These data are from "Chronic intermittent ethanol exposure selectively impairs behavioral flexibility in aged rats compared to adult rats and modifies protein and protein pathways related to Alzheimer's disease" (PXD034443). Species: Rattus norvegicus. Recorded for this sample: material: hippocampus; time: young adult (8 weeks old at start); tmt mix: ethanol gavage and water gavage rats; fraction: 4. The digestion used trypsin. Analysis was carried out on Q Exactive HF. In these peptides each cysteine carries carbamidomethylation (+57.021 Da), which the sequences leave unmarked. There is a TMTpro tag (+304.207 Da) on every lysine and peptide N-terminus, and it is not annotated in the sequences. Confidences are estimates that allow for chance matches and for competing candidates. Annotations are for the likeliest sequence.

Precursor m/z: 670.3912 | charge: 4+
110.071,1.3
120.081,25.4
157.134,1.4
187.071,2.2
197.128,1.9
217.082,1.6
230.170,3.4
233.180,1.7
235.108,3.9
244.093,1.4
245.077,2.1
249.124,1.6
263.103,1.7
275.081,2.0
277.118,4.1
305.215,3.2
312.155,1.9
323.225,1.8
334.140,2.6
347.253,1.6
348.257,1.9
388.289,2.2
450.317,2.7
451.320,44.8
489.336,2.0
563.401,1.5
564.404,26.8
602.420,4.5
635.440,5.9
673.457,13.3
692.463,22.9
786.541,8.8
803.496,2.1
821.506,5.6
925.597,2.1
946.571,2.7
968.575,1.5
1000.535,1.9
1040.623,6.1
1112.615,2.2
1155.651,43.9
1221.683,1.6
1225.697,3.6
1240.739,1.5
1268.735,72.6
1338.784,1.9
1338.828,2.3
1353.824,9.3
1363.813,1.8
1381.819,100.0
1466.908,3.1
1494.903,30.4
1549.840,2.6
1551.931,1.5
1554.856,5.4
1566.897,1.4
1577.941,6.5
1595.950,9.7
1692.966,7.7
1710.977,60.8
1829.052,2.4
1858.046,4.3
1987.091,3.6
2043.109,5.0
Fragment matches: [(451.320, "y(1)"), (564.404, "y(2)"), (635.440, "y(3)"), (692.463, "y(4)"), (821.506, "y(5)"), (968.575, "y(6)"), (925.597, "b(3)"), (1040.623, "b(4)"), (1155.651, "b(5)"), (1268.735, "b(6)"), (1381.819, "b(7)"), (1494.903, "b(8)"), (1595.950, "b(9)"), (1710.977, "b(10)"), (1858.046, "b(11)"), (1987.091, "b(12)"), (803.496, "y(5)-H2O"), (1363.813, "b(7)-H2O"), (1577.941, "b(9)-H2O"), (1692.966, "b(10)-H2O"), (1240.739, "a(6)"), (1353.824, "a(7)"), (1466.908, "a(8)"), (187.071, "internal EG"), (217.082, "internal TD"), (235.108, "internal DF-CO"), (249.124, "internal FE-CO"), (263.103, "internal DF"), (277.118, "internal FE"), (334.140, "internal FEG"), (120.081, "imm. F"), (305.215, "intact tag")]
ID: TSKDDLLLTDFEGALK
Posterior probability: 99%
Other possibilities: none
PTMs: only the fixed ones | Molecular formula: C102[13C]21H203N21[15N]6O37 | Monoisotopic mass: 2677.5360 Da | Intensity explained: 85% | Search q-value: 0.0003 | Order not shown by the fragments: T1-K3